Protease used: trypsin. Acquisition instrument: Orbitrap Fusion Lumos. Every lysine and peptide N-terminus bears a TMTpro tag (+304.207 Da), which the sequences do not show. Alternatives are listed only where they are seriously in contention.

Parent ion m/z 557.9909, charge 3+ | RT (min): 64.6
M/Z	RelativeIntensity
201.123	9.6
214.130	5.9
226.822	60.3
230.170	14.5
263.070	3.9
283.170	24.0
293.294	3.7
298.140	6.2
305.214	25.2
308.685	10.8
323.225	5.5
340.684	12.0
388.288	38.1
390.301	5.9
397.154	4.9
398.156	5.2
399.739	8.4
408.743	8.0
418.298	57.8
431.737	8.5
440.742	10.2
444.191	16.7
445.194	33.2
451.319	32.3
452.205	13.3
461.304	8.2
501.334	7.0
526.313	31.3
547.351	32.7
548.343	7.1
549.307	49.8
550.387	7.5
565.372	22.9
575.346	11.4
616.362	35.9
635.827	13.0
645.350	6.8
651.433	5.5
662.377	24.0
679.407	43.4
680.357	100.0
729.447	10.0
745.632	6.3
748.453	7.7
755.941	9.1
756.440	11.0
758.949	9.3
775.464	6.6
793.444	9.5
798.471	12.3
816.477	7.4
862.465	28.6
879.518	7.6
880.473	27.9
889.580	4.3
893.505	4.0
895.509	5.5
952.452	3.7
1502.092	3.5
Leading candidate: LM[+15.9949]DLSINKN (secure)
Mods: oxidation on M2
Chemical formula: C60[13C]14H128N14[15N]4O22S
Theoretical neutral mass: 1670.9522 Da
Cleavages seen: 6 of 8
Cleavage: one end was not made by the enzyme
Interpreted peaks: intact tag = 305.214; a1+ = 390.301; b1+ = 418.298; b2-CH4SO+ = 501.334; y2-H2O+ = 547.351; y2-NH3+ = 548.343; y2+ = 565.372; b3-CH4SO+ = 616.362; y3-NH3+ = 662.377; y3+ = 679.407; b3+ = 680.357; b4-CH4SO+ = 729.447; y4-NH3+ = 775.464; b4+ = 793.444; b5-CH4SO+ = 816.477; b5-H2O+ = 862.465; y5+ = 879.518; b5+ = 880.473